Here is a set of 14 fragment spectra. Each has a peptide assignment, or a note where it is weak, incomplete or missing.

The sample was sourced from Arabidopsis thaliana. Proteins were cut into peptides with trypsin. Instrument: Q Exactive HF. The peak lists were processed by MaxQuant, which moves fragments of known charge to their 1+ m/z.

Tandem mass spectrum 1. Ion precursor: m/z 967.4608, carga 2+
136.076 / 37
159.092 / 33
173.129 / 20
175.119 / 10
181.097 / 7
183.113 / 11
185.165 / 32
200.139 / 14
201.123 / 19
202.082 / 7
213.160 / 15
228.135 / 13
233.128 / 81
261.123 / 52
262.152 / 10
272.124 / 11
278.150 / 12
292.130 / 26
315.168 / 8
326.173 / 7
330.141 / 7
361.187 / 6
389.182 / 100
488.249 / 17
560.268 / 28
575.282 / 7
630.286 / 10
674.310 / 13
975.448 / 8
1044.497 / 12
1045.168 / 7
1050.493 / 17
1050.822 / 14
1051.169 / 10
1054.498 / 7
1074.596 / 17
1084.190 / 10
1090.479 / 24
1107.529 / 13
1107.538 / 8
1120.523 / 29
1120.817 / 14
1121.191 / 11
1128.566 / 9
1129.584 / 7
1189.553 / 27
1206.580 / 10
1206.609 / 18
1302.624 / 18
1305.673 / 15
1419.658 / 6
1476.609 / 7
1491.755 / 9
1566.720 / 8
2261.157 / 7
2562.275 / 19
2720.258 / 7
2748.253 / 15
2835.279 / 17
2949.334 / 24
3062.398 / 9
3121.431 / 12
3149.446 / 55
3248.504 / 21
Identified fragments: 560.268 y6, 674.310 y7 +N, 975.448 y10 +AMV, 1090.479 y11 +D, 1189.553 y12 +V, 1302.624 y13 +L, 272.124 b3 +AAE, 630.286 b7
Match: AAEMGGLLVDAMVNPGDGSK via the M+2 peak
Conf.: 0.90
Formula: C80H134N22O29S2
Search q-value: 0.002
Neutral mass: 1932.907 Da (M+2 peak)

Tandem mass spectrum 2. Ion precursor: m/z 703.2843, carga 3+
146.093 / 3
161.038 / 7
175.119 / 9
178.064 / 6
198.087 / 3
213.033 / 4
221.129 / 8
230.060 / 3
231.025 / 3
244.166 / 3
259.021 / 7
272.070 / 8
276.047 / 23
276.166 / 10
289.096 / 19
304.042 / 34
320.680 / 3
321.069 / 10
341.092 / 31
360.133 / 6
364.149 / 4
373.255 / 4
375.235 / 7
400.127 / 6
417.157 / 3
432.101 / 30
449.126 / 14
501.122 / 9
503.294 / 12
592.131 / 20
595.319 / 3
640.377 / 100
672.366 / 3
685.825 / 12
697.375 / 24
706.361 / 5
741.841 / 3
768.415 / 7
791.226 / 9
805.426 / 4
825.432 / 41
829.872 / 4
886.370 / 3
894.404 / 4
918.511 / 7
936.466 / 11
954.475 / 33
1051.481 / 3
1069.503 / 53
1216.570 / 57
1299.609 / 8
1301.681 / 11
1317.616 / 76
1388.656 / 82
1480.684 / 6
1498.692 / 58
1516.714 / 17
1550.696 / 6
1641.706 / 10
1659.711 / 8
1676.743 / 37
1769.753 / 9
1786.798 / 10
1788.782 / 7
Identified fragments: 175.119 y1 +R, 276.166 y2 +T, 375.235 y3 +V, 503.294 y4 +Q, 320.680 y5^2 +H, 697.375 y6 +G, 768.415 y7 +A, 825.432 y8 +G, 954.475 y9 +E, 1069.503 y10 +D, 1216.570 y11 +F, 1317.616 y12 +T, 1388.656 y13 +A, 1516.714 y14 +Q, 1676.743 y15 +C[+57.0215], 321.069 b2 +C[+57.0215]C[+57.0215], 432.101 b3 +Q[-17.0265], 592.131 b4 +C[+57.0215], 791.226 b6 +QA, 936.466 y9-H2O, 1299.609 y12-H2O, 685.825 y13-H2O^2, 1498.692 y14-H2O, 1659.711 y15-NH3, 829.872 y15-H2O^2, 1769.753 y16-H2O, 272.070 internal C[+57.0215]Q[-17.0265], 289.096 internal C[+57.0215]Q, 360.133 internal C[+57.0215]QA, 364.149 internal TFD, 400.127 internal Q[-17.0265]C[+57.0215]Q
Match: C[+57.0215]C[+57.0215]Q[-17.0265]C[+57.0215]QATFDEGAGHQVTR
Conf.: 0.75
Not ruled out: C[+57.0215]C[+57.0215]QC[+57.0215]Q[-17.0265]ATFDEGAGHQVTR [0.15]
Neutral mass: 2106.831 Da

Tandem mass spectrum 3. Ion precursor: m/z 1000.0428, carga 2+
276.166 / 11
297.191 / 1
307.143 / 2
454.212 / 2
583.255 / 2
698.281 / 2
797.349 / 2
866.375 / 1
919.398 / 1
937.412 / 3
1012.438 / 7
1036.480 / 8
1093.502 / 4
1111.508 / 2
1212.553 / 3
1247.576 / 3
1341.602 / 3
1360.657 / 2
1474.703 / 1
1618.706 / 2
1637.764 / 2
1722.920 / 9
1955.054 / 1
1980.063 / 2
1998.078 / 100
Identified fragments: 276.166 y2 +TR, 1722.920 b16, 1998.078 precursor
Match: VLGLC[+57.0215]LSAALNRPLEDTR via the M+1 peak
Conf.: 0.60
Neutral mass: 1998.071 Da (M+1 peak)

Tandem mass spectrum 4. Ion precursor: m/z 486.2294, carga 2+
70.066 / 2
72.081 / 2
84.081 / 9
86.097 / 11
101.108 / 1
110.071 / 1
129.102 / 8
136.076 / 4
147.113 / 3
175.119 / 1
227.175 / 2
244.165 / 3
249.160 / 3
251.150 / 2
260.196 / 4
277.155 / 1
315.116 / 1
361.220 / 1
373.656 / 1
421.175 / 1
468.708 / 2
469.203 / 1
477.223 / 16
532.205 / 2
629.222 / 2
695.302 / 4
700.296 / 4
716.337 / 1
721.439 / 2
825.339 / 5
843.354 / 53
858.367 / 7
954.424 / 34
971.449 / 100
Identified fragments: 147.113 y1 +K, 244.165 y2 +P, 695.302 y6, 858.367 y7 +Y, 277.155 b2 +IY, 629.222 b5 +AE[+37.9469]N, 825.339 b7 +VP, 129.102 y1-H2O, 421.175 y7-NH3^2, 249.160 a2, 477.223 precursor-H2O^2, 971.449 precursor, 70.066 immonium P, 72.081 immonium V, 84.081 immonium K-NH3, 86.097 immonium L/I, 101.108 immonium K, 136.076 immonium Y
Match: IYAENVPK with a calcium ion in place of two protons (+37.947 Da); the site is not settled
Conf.: 0.75
Neutral mass: 970.444 Da

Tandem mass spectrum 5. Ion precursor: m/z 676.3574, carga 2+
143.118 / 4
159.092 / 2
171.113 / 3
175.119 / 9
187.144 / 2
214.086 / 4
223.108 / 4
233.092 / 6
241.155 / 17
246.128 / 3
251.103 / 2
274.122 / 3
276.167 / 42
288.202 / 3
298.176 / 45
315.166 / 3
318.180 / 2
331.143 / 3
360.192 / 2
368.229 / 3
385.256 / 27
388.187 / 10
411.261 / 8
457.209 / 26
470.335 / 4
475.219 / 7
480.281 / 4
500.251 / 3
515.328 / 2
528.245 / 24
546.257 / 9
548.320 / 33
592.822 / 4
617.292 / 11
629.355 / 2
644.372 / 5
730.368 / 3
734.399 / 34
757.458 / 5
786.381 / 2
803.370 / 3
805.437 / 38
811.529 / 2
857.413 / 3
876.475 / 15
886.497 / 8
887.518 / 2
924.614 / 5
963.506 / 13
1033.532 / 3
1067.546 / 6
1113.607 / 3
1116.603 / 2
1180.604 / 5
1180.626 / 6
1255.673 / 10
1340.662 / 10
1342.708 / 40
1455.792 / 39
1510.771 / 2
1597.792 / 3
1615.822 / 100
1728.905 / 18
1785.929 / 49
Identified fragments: 175.119 y1 +R, 288.202 y2 +I, 515.328 y4 +NL, 644.372 y5 +E, 757.458 y6 +L, 886.497 y7 +E, 1033.532 y8 +M[+15.9949], 1180.604 y9 +F, 171.113 b2 +GI, 318.180 b3 +F, 1116.603 y9-CH4SO, 143.118 a2
Match: GIFM[+15.9949]ELENLIR via the M+1 peak
Conf.: 0.90
Formula: C60H99N15O18S
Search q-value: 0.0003
Neutral mass: 1350.700 Da (M+1 peak)

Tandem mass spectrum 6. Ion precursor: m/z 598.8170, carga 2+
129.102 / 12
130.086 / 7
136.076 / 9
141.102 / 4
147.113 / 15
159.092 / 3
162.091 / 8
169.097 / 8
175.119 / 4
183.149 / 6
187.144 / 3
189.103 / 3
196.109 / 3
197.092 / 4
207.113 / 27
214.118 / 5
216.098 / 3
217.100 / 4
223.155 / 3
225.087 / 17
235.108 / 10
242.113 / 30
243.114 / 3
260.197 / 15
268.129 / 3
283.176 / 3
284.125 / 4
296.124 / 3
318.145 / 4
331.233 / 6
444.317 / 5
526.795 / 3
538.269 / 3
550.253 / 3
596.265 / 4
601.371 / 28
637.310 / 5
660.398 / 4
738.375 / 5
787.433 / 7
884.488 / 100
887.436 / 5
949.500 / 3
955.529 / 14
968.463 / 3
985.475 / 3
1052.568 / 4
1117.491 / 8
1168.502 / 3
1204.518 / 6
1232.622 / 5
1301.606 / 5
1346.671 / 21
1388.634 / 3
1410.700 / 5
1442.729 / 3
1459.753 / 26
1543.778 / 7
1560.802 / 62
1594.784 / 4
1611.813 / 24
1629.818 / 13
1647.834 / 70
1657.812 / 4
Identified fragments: 147.113 y1 +K, 260.197 y2 +I, 601.371 y5 +PPF, 787.433 y7 +GE, 884.488 y8 +P, 955.529 y9 +A, 1052.568 y10 +P, 526.795 y10^2, 242.113 b2 +[+57.0215]-SP, 596.265 b6, 129.102 y1-H2O, 130.086 y1-NH3, 214.118 a2, 284.125 internal PGE
Match: [+57.0215]-SPAPGEPPFIK
Conf.: 0.70
Neutral mass: 1195.619 Da

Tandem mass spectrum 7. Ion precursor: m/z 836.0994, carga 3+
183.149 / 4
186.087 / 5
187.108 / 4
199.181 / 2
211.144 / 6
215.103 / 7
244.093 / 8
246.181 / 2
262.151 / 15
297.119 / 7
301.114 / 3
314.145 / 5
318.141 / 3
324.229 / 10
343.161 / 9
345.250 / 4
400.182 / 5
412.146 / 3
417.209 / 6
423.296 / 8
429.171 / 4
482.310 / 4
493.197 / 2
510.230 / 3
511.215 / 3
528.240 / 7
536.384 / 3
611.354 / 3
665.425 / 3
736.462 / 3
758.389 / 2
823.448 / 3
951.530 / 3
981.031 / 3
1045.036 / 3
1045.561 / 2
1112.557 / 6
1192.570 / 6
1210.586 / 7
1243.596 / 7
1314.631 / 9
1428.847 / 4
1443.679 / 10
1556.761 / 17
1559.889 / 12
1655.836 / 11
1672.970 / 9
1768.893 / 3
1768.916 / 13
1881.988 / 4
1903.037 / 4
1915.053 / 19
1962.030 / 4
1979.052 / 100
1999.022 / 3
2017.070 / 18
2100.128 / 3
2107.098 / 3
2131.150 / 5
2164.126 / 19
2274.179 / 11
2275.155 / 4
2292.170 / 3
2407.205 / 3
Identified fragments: 246.181 y2 +VK, 345.250 y3 +V, 482.310 y4 +H, 611.354 y5 +E, 758.389 y6 +M[+15.9949], 1112.557 y7 +K[+226.0776], 1243.596 y8 +M, 1314.631 y9 +A, 1443.679 y10 +E, 1556.761 y11 +L, 1655.836 y12 +V, 1768.916 y13 +L, 1881.988 y14 +I, 1979.052 y15 +P, 2107.098 y16 +Q, 2164.126 y17 +G, 2292.170 y18 +Q, 2407.205 y19 +D, 215.103 b2 +VD, 343.161 b3 +Q, 400.182 b4 +G, 528.240 b5 +Q, 1915.053 y15-CH4SO, 1962.030 y15-NH3, 981.031 y15-H2O^2, 2100.128 y17-CH4SO, 2274.179 y18-H2O, 2275.155 y18-NH3, 510.230 b5-H2O, 511.215 b5-NH3, 187.108 a2, 183.149 internal PI-CO, 186.087 internal QG, 211.144 internal PI, 244.093 internal DQ, 301.114 internal DQG, 314.145 internal QGQ, 324.229 internal PIL, 423.296 internal PILV, 429.171 internal DQGQ, 536.384 internal PILVL, 665.425 internal PILVLE
Match: VDQGQPILVLEAMK[+226.0776]M[+15.9949]EHVVK
Conf.: 0.90
Formula: C110H184N28O32S3
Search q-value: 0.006
Neutral mass: 2505.276 Da

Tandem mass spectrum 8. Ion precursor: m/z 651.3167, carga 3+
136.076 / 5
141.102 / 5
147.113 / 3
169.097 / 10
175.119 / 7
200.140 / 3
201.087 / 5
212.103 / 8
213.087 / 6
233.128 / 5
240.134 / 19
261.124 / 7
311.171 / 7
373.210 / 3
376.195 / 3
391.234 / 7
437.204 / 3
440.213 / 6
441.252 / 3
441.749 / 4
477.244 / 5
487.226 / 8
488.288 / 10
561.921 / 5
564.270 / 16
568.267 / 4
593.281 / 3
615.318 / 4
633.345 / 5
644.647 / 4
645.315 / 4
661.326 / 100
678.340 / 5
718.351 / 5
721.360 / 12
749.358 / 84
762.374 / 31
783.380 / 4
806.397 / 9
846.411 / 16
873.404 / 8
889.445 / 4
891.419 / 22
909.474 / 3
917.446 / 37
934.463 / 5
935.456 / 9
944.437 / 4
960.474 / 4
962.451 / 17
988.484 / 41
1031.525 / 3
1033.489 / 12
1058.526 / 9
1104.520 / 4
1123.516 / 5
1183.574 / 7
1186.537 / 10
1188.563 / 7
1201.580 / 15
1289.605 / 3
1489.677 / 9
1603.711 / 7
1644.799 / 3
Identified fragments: 175.119 y1 +R, 376.195 y3 +SN, 477.244 y4 +T, 564.270 y5 +S, 661.326 y6 +P, 762.374 y7 +T, 891.419 y8 +E, 962.451 y9 +A, 1033.489 y10 +A, 1104.520 y11 +A, 1201.580 y12 +P, 487.226 b4, 749.358 b6 +YV, 846.411 b7 +P, 917.446 b8 +A, 988.484 b9 +A, 1188.563 b11 +AE, 1289.605 b12 +T, 645.315 b12^2, 873.404 y8-H2O, 437.204 y8-H2O^2, 944.437 y9-H2O, 1183.574 y12-H2O, 721.360 a6, 644.647 precursor-H2O^3, 141.102 internal PA-CO, 169.097 internal PA, 201.087 internal AE, 240.134 internal PAA, 311.171 internal PAAA, 440.213 internal PAAAE, 136.076 immonium Y
Match: NRTDYVPAAAETPSTSNR via the M+2 peak
Conf.: 0.99
Formula: C80H128N26O31
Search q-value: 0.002
Neutral mass: 1950.928 Da (M+2 peak)

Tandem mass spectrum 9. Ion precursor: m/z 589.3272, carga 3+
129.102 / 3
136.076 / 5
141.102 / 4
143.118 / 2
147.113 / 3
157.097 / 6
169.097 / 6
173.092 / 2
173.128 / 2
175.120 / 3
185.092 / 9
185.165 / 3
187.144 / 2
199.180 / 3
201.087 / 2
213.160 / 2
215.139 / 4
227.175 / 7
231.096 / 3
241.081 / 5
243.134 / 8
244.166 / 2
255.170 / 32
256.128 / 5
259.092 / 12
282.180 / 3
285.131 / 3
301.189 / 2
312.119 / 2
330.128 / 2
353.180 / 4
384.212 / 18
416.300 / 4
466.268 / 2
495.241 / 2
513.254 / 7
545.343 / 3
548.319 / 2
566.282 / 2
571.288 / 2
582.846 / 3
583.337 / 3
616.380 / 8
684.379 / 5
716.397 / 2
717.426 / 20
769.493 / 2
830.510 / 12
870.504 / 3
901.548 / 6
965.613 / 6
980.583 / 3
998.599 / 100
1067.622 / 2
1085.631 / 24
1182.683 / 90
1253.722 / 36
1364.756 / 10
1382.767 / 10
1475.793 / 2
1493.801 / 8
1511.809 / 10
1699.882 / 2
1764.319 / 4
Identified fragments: 147.113 y1 +K, 416.300 y3 +LR, 545.343 y4 +E, 616.380 y5 +A, 717.426 y6 +T, 830.510 y7 +L, 901.548 y8 +A, 998.599 y9 +P, 1085.631 y10 +S, 1182.683 y11 +P, 1253.722 y12 +A, 1382.767 y13 +E, 1511.809 y14 +E, 255.170 b2 +[+27.9949]-LL, 384.212 b3 +E, 513.254 b4 +E, 129.102 y1-H2O, 980.583 y9-H2O, 1067.622 y10-H2O, 582.846 y11-H2O^2, 583.337 y11-NH3^2, 1364.756 y13-H2O, 1493.801 y14-H2O, 495.241 b4-H2O, 566.282 b5-H2O, 227.175 a2, 141.102 internal AP-CO, 157.097 internal PS-CO, 169.097 internal AP, 173.092 internal TA, 185.092 internal PS, 187.144 internal LT-CO, 201.087 internal EA, 215.139 internal LT, 231.096 internal EE-CO, 241.081 internal EE-H2O, 243.134 internal LE, 256.128 internal APS, 259.092 internal EE, 282.180 internal PAL, 312.119 internal EEA-H2O, 330.128 internal EEA, 353.180 internal APSP, 466.268 internal PSPAL
Match: [+27.9949]-LLEEAPSPALTAELRK
Conf.: 0.80
Neutral mass: 1764.960 Da

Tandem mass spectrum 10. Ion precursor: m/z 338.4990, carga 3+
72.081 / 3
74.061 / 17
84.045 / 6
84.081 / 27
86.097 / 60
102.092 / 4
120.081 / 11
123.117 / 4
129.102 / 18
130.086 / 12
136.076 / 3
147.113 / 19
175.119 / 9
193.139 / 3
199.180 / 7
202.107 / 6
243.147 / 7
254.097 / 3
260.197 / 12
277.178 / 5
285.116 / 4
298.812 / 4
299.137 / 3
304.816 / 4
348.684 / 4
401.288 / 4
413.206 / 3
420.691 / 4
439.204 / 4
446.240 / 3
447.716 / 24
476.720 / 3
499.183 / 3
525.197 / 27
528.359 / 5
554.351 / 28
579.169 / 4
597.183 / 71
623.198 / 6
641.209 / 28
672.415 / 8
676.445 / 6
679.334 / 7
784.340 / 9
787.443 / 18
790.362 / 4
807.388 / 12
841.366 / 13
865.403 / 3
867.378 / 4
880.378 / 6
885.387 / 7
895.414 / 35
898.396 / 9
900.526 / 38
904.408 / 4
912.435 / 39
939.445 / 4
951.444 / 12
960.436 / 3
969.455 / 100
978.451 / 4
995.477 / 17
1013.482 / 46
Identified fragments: 147.113 y1 +K, 74.061 y1^2, 260.197 y2 +L, 348.684 y6^2, 413.206 y7^2 +E, 912.435 y8 +S, 304.816 y8^3, 641.209 b6, 867.378 b8 +IL, 129.102 y1-H2O, 130.086 y1-NH3, 679.334 y6-NH3, 807.388 y7-H2O, 895.414 y8-NH3, 447.716 y8-H2O^2, 623.198 b6-H2O, 1013.482 precursor, 72.081 immonium V, 84.045 immonium E-H2O, 84.081 immonium K-NH3, 86.097 immonium L/I
Match: TSEAVDILK plus a calcium ion in place of two protons (+37.947 Da), site not determined
Conf.: 0.90
Neutral mass: 1012.475 Da

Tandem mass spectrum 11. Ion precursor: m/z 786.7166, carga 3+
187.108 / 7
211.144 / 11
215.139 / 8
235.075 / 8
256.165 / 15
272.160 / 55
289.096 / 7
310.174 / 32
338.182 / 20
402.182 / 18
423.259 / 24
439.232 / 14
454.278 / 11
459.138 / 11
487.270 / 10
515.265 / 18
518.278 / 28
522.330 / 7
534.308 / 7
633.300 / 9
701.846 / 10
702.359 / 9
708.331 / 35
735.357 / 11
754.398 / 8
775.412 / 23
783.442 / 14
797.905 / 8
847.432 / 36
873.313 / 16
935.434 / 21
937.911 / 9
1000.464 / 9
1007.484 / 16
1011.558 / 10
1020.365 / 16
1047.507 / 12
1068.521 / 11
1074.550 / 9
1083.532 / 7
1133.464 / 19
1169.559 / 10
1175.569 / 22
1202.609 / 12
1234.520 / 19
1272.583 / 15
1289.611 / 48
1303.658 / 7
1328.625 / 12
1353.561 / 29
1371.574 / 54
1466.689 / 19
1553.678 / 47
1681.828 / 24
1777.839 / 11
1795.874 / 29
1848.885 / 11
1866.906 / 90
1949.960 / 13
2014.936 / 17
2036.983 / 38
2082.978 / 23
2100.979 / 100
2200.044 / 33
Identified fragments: 310.174 y2 +YK, 423.259 y3 +L, 522.330 y4 +V, 1202.609 y10, 1303.658 y11 +T, 797.905 y14^2 +GPH, 1681.828 y15 +S, 1795.874 y16 +N, 1866.906 y17 +A, 1007.484 y18^2 +M[+15.9949], 2100.979 y19 +S, 2200.044 y20 +V, 256.165 b3 +GVV, 1848.885 y17-H2O, 2036.983 y19-CH4SO, 2082.978 y19-H2O
Match: GVVSM[+15.9949]ANSGPHTNGSQFFVLYK via the M+2 peak
Conf.: 0.98
Formula: C105H158N28O32S
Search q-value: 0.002
Neutral mass: 2357.128 Da (M+2 peak)

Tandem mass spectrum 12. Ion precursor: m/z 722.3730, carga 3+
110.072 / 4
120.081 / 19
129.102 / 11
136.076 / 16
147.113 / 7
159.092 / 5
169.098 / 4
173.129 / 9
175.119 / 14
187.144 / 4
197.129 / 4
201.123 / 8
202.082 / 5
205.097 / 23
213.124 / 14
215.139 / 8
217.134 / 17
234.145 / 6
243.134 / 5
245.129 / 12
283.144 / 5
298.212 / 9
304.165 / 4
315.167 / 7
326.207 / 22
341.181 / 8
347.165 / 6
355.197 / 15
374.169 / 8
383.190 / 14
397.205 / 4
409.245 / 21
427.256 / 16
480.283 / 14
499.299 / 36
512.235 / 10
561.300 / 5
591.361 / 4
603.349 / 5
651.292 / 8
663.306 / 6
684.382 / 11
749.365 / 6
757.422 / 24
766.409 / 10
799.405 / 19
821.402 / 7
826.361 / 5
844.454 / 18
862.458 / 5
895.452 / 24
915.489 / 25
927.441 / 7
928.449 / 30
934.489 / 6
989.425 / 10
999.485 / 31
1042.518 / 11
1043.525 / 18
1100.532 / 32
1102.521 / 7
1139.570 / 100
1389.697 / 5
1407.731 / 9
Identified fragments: 147.113 y1 +K, 749.365 y7, 862.458 y8 +I, 202.082 b2 +NS, 315.167 b3 +I, 129.102 y1-H2O
Match: NSILTSNTATVEAIDTTDLGK via the M+1 peak
Conf.: 0.70
Neutral mass: 2164.097 Da (M+1 peak)

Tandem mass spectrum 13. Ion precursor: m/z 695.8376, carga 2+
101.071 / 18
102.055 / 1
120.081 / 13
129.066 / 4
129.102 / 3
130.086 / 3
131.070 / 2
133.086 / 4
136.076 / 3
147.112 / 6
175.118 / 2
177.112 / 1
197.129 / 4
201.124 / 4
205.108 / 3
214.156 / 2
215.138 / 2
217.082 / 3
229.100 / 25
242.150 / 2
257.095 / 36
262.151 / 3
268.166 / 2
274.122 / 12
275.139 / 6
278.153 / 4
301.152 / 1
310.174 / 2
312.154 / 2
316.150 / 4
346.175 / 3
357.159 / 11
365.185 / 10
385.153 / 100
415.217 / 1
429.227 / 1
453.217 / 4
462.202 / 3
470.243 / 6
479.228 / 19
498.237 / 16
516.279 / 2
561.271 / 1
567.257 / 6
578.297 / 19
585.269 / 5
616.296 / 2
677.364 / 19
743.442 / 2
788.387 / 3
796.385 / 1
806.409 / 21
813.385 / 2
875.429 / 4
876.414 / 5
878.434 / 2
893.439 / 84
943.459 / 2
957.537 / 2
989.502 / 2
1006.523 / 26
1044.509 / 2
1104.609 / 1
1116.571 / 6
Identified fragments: 147.112 y1 +K, 278.153 y2 +M, 365.185 y3 +S, 479.228 y4 +N, 578.297 y5 +V, 677.364 y6 +V, 806.409 y7 +E, 893.439 y8 +S, 1006.523 y9 +I, 274.122 b2 +C[+57.0215]L, 385.153 b3 +Q[-17.0265], 498.237 b4 +I, 585.269 b5 +S, 813.385 b7 +EV, 129.102 y1-H2O, 130.086 y1-NH3, 462.202 y4-NH3, 561.271 y5-NH3, 875.429 y8-H2O, 876.414 y8-NH3, 989.502 y9-NH3, 567.257 b5-H2O, 357.159 a3, 470.243 a4, 201.124 internal IS, 217.082 internal SE, 301.152 internal VNS, 312.154 internal Q[-17.0265]IS, 316.150 internal SEV, 415.217 internal SEVV, 102.055 immonium E
Match: C[+57.0215]LQ[-17.0265]ISEVVNSMK
Conf.: 0.55
Neutral mass: 1389.661 Da

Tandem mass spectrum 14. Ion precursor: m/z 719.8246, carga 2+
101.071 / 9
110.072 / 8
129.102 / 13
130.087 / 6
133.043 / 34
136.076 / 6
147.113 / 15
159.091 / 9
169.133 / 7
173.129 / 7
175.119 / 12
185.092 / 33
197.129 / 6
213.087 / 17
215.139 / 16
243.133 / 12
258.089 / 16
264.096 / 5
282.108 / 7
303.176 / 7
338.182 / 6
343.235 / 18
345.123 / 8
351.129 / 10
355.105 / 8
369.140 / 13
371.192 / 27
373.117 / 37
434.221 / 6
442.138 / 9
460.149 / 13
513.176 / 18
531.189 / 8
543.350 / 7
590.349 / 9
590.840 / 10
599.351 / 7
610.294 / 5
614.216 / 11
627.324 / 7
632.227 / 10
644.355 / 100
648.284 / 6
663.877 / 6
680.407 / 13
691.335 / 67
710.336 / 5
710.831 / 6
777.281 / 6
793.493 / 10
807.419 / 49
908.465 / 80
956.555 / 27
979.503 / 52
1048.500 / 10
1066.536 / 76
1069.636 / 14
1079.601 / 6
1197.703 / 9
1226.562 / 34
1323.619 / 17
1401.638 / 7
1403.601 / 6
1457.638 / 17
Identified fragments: 175.119 y1 +R, 303.176 y2 +Q, 434.221 y3 +M, 644.355 y5 +PL, 807.419 y6 +Y, 908.465 y7 +T, 979.503 y8 +A, 1066.536 y9 +S, 1226.562 y10 +C[+57.0215], 1323.619 y11 +P, 213.087 b2 +DP, 373.117 b3 +C[+57.0215], 460.149 b4 +S, 531.189 b5 +A, 627.324 y5-NH3, 355.105 b3-H2O, 442.138 b4-H2O, 513.176 b5-H2O, 777.281 b7-H2O, 185.092 a2, 345.123 a3, 258.089 internal PC[+57.0215], 101.071 immonium Q, 133.043 immonium C(cam), 136.076 immonium Y
Match: DPC[+57.0215]SATYPLMQR
Conf.: 0.99
Formula: C60H95N17O20S2
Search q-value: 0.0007
Neutral mass: 1437.635 Da